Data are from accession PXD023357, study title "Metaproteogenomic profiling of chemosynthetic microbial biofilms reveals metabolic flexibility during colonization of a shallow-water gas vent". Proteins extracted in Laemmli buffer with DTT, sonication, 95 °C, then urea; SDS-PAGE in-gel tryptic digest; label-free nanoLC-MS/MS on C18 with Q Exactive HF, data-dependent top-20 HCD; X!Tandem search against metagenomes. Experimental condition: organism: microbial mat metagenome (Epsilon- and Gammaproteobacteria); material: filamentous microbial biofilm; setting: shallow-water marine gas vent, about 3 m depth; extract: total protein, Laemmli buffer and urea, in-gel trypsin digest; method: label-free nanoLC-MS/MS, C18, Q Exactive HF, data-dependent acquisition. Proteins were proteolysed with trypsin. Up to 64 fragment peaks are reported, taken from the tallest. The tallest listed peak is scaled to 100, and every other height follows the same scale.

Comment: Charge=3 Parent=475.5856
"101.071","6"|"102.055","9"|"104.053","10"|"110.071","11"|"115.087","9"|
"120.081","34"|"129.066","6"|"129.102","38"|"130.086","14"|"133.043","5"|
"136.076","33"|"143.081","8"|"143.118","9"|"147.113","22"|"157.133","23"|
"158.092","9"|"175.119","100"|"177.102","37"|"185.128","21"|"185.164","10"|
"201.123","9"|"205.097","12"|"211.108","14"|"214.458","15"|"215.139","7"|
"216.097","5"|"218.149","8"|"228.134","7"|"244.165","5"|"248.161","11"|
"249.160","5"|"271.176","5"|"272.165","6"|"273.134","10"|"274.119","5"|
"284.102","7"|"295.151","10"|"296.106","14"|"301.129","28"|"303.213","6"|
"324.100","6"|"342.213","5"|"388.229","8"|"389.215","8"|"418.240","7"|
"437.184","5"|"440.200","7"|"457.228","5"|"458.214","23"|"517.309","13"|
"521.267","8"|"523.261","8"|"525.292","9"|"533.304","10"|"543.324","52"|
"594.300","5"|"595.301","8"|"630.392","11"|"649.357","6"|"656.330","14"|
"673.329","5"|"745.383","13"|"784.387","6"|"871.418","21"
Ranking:
- LAAGAGLSQMHVNR, firm, 99%
Mods: none | Chemical formula: C59H101N21O18S | Error: -0.3 ppm | Intensity explained: 28% | Backbone bonds with an ion: 8 of 13 | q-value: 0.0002 | Precursor neutral mass: 1423.735 Da | Stretches of unproven order: L1-A2, A3-A5, G6-L7, V12-N13
Peaks accounted for: 175.119 is y1; 157.133 is a2; 871.418 is y7; 185.128 is b2; 656.330 is y5; 110.071 is immonium H; 104.053 is immonium M; 525.292 is y4; 158.092 is y1-NH3; 388.229 is y3; 521.267 is y9^2; 101.071 is immonium Q; 784.387 is y6